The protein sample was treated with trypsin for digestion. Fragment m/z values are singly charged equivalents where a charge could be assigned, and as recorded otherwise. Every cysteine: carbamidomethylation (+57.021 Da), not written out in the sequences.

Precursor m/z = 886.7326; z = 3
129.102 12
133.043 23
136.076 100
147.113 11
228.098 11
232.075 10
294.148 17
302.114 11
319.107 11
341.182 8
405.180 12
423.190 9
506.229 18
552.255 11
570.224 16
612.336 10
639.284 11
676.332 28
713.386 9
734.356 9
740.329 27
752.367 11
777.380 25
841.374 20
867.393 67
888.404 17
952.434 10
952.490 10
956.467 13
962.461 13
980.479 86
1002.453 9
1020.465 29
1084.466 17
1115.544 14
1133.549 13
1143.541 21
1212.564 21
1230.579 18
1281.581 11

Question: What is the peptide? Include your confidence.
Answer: AATNGHSIDIYSCALDQTGLM[Oxidation]EM[Oxidation]K
Confidence in the match: 99%

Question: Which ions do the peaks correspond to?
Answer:
mz,ion
147.113,y1
294.148,y2
423.190,y3
570.224,y4
740.329,y6
841.374,y7
1084.466,y9
552.255,b6
639.284,b7
752.367,b8
867.393,b9
980.479,b10
1143.541,b11
1230.579,b12
129.102,y1-18
405.180,y3-18
506.229,y4-64
676.332,y6-64
777.380,y7-64
1020.465,y9-64
1133.549,y10-64
734.356,b8-18
962.461,b10-18
1212.564,b12-18
952.490,a10
1115.544,a11
232.075,internal CA
319.107,internal SCA
133.043,C(cam) immonium
136.076,Y immonium